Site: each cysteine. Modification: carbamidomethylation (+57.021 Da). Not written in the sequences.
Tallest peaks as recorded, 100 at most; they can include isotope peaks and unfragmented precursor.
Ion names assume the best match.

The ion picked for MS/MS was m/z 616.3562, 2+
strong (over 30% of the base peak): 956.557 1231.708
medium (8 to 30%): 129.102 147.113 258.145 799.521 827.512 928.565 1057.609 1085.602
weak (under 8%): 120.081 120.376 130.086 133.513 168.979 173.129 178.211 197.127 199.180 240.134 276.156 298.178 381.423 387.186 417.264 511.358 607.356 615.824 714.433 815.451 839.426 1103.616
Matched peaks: 1231.708: prec | 956.557: b8 | 1085.602: b9 | 147.113: y1 | 258.145: y2-H2O | 1057.609: a9 | 827.512: b7 | 129.102: y1-H2O | 928.565: a8 | 799.521: a7 | 714.433: b6 | 276.156: y2 | 130.086: y1-NH3 | 815.451: y7 | 417.264: b3 | 607.356: prec-H2O 2+ | 387.186: y3-H2O | 120.081: immonium F | 298.178: PLS internal
Likeliest peptide: IFRPLSIEEK
Confidence: 99%
Mods: none
Elemental formula: C57H94N14O16
Calculated monoisotopic mass: 1230.6972 Da
Error: +0.5 ppm
Explained intensity: 90%
Bond coverage: 5 of 9
Organism: Trichoplusia ni
Precursor neutral mass: 1230.698 Da

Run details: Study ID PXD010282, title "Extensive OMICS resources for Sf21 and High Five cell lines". The study covers Spodoptera frugiperda and Trichoplusia ni. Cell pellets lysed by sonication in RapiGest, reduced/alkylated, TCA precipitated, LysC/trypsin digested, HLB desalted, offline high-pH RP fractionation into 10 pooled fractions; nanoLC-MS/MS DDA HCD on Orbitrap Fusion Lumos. Digested with trypsin. These are deconvoluted peaks, so an ion of higher charge, the precursor included, can appear at its 1+ m/z.